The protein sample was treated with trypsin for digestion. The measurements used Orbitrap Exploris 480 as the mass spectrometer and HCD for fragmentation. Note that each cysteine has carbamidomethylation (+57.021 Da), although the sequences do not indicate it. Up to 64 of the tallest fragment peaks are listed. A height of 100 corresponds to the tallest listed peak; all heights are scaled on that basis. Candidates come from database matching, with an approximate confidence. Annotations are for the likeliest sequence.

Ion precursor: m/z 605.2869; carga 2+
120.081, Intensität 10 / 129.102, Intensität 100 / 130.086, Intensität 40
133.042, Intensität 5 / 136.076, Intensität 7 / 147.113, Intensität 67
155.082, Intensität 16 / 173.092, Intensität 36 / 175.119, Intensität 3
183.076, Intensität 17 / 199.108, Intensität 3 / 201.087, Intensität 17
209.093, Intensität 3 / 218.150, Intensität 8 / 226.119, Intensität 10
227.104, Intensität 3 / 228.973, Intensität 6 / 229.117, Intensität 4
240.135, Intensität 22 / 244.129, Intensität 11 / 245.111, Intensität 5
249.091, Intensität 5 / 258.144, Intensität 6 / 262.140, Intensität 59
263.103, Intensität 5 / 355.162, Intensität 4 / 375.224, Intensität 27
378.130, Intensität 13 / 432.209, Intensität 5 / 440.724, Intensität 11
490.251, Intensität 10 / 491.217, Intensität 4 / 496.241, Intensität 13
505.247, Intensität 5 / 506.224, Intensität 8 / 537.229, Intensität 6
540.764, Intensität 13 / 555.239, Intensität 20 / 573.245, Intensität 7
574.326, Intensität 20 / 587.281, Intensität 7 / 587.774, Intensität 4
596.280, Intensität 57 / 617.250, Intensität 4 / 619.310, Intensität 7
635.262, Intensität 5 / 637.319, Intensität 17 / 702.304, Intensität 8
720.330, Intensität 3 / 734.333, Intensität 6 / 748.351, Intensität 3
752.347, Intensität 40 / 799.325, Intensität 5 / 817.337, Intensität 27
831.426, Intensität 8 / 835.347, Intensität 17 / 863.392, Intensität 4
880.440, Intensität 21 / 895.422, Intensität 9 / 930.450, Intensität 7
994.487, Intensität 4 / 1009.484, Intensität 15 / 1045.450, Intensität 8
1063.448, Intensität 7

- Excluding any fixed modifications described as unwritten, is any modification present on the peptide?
  No reportable modification.

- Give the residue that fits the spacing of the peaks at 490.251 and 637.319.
  Subtraction gives 147.068, which matches the residue mass of phenylalanine (F) (147.068).

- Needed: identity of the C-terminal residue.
  That is lysine (K).

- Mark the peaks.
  {"y(1) +K": 147.113, "y(2) +D": 262.140, "y(3) +I": 375.224, "y(4) +D": 490.251, "y(5) +F": 637.319, "y(6) +D": 752.347, "y(7) +K": 880.440, "y(7)++": 440.724, "y(8) +E": 1009.484, "y(8)++": 505.247, "y(9)++ +A": 540.764, "b(2) +EA": 201.087, "b(7)": 835.347, "y(1)-H2O": 129.102, "y(1)-NH3": 130.086, "y(2)-H2O": 244.129, "y(2)-NH3": 245.111, "y(5)-H2O": 619.310, "y(6)-H2O": 734.333, "y(7)-NH3++": 432.209, "y(8)-H2O++": 496.241, "b(2)-H2O": 183.076, "b(5)-H2O": 555.239, "b(6)-H2O": 702.304, "b(7)-H2O": 817.337, "b(9)-H2O": 1045.450, "a(2)": 173.092, "precursor-H2O++": 596.280, "int(DI)": 229.117, "int(EK-H2O)": 240.135, "int(EK)": 258.144, "int(DF)": 263.103, "int(DFD)": 378.130, "int(DFDI)": 491.217, "int(KDFD)": 506.224, "imm(F)": 120.081}

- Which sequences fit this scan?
  EAEKDFDIDK, 99%